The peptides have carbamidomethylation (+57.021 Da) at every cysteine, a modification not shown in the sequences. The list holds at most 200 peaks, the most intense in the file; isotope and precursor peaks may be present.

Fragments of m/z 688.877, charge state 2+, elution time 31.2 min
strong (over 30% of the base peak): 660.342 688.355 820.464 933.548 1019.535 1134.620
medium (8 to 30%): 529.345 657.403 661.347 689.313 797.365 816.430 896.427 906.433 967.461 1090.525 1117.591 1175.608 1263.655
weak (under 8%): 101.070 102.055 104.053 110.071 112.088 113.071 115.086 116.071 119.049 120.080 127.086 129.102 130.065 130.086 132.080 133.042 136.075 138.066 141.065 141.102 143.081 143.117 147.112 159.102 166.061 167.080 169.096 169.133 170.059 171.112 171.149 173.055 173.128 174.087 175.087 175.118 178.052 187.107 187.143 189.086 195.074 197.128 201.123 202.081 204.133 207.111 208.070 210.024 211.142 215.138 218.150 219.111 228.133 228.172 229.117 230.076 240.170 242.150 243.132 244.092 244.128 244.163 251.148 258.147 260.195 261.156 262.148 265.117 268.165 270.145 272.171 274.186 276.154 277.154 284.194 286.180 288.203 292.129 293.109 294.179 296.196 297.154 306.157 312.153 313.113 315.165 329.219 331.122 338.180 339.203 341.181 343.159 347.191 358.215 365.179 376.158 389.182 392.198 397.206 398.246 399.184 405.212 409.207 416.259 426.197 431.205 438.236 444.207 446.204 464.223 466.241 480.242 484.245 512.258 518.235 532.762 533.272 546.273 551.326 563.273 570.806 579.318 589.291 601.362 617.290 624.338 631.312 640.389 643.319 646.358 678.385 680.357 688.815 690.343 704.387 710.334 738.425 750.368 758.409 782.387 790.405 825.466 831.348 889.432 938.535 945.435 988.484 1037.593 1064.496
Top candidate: IENSLYQIQIR - 0.99
Molecular formula: C61H101N17O19; Calculated mass: 1375.7460 Da; Intensity explained: 40%; Bond coverage: 9 of 10; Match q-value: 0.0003; Protein: Transmembrane 9 superfamily member (PPAR00522_LOCUS17854, A0A7S0VFI0); Protein positions: 83-93; Measured neutral mass: 1375.739 Da; Order taken from the database: N3-S4
Peak annotations: 820.464 y6+ | 1134.620 y9+ | 933.548 y7+ | 657.403 y5+ | 1263.655 y10+ | 529.345 y4+ | 1117.591 y9-NH3+ | 175.118 y1+ | 416.259 y3+ | 243.132 b2+ | 680.357 parent-NH3++ | 215.138 a2+ | 426.197 b4-H2O+ | 136.075 imm. Y | 173.128 internal-SL-CO | 201.123 internal-SL | 533.272 internal-YQIQ | 315.165 internal-NSL | 288.203 y2+ | 292.129 internal-YQ | 313.113 internal-ENS-H2O | 297.154 internal-NSL-H2O | 444.207 b4+ | 202.081 internal-NS | 244.092 internal-EN | 405.212 internal-LYQ | 331.122 internal-ENS | 242.150 internal-QI | 102.055 imm. E | 174.087 internal-NS-CO | 101.070 imm. Q | 112.088 imm. R-NH3 | 277.154 internal-LY

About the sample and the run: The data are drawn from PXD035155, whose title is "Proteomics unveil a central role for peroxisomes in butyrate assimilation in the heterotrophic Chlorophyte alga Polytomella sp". The origin of the sample is Polytomella sp. SAG 198.80. Proteins were subjected to digestion with trypsin. Note that the instrument was Q Exactive HF.